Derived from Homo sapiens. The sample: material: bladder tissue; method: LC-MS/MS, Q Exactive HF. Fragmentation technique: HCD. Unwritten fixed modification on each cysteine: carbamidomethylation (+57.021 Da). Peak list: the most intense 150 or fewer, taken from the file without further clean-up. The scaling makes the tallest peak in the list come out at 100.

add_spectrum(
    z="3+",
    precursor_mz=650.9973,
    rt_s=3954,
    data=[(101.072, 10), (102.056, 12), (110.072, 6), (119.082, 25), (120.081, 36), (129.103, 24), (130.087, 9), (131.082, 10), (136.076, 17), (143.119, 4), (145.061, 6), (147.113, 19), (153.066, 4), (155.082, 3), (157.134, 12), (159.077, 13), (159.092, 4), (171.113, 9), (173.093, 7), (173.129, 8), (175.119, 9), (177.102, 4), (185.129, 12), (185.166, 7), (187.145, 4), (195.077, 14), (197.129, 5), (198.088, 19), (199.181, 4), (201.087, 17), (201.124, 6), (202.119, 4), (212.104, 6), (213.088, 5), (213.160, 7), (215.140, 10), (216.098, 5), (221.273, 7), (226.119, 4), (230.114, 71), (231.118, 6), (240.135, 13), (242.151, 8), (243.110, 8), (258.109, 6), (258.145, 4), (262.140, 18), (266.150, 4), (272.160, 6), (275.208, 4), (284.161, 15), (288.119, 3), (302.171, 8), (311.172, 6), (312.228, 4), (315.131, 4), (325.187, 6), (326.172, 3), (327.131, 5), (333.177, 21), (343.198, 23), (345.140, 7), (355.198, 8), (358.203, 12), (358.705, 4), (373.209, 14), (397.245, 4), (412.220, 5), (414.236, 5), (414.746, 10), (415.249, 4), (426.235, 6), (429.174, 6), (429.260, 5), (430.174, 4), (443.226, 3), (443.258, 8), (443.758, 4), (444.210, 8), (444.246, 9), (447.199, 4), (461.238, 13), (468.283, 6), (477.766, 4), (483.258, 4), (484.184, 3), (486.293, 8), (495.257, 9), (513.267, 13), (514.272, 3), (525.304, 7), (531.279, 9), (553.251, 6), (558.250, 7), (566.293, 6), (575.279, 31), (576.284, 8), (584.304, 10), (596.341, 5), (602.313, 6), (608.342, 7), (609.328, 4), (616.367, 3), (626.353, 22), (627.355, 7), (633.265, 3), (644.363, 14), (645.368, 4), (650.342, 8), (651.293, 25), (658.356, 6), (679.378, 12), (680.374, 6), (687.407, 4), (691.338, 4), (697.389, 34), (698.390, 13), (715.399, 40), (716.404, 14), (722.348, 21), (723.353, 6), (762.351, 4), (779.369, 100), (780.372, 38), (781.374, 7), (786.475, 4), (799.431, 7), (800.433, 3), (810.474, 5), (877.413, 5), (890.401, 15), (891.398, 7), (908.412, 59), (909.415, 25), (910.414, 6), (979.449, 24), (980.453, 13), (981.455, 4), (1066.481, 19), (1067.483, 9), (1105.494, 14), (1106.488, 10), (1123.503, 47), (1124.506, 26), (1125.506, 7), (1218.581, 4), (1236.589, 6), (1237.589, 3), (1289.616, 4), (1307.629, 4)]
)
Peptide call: TQITSIAIGSAEGFNQADK
Confidence: 99%
Mods: none; Formula: C83H135N23O31; Calculated mass: 1949.9694 Da; Intensity explained: 77%; Cleavages seen: 17 of 18; Protein match: Cytoplasmic dynein 1 heavy chain 1 (DYNC1H1, Q14204); Position in protein: 4064-4082; Measured neutral mass: 1949.970 Da
Labelled peaks: 779.369 [y7] | 230.114 [b2] | 908.412 [y8] | 1123.503 [y11] | 715.399 [b7] | 780.372 [y7 iso1] | 120.081 [imm F] | 697.389 [b7-H2O] | 575.279 [y5] | 1124.506 [y11 iso1] | 909.415 [y8 iso1] | 129.103 [y1-H2O] | 979.449 [y9] | 343.198 [b3] | 626.353 [b6-H2O] | 722.348 [y6] | 333.177 [y3] | 1066.481 [y10] | 147.113 [y1] | 198.088 [int. GSA-H2O] | 262.140 [y2] | 201.087 [int. AE] | 284.161 [int. ITS-H2O] | 890.401 [y8-H2O] | 644.363 [b6] | 1105.494 [y11-H2O] | 373.209 [int. TSIA] | 716.404 [b7 iso1] | 240.135 [int. IGS-H2O] | 159.077 [int. SA] | 461.238 [y4] | 980.453 [y9 iso1] | 513.267 [b5-H2O] | 698.390 [b7-H2O iso1] | 157.134 [int. IA-CO] | 185.129 [int. IA] | 102.056 [imm E] | 101.072 [imm Q] | 131.082 [int. SA-CO] | 215.140 [int. IT] | 1106.488 [y11-H2O iso1] | 171.113 [int. IG] | 531.279 [b5] | 130.087 [y1-NH3] | 1067.483 [y10 iso1] | 444.246 [b4] | 173.129 [int. SI-CO] | 242.151 [int. QI] | 243.110 [int. NQ] | 444.210 [y4-NH3] | 576.284 [y5 iso1] | 302.171 [int. ITS] | 891.398 [y8-H2O iso1] | 558.250 [y5-NH3] | 173.093 [int. AE-CO] | 781.374 [y7 iso2] | 1125.506 [y11 iso2] | 627.355 [b6-H2O iso1] | 345.140 [int. GSAE] | 201.124 [int. SI] | 231.118 [b2 iso1] | 1236.589 [y12] | 212.104 [b2-H2O] | 272.160 [int. SIA] | 723.353 [y6 iso1] | 426.235 [b4-H2O] | 325.187 [b3-H2O] | 553.251 [y11-H2O(2+)] | 429.174 [int. NQAD] | 910.414 [y8 iso2] | 145.061 [int. GS] | 258.109 [int. AEG] | 216.098 [int. GSA] | 213.088 [b2-NH3] | 810.474 [b8-H2O] | 197.129 [int. IT-H2O] | 258.145 [int. IGS] | 1218.581 [y12-H2O] | 1289.616 [y13-H2O] | 202.119 [a2] | 143.119 [int. IG-CO] | 187.145 [int. IT-CO] | 447.199 [int. GFNQ] | 315.131 [int. QAD] | 981.455 [y9 iso2] | 645.368 [b6 iso1] | 687.407 [a7] | 1307.629 [y13] | 616.367 [a6] | 288.119 [int. SAE] | 443.226 [y4-H2O] | 326.172 [b3-NH3] | 514.272 [b5-H2O iso1] | 1237.589 [y12 iso1]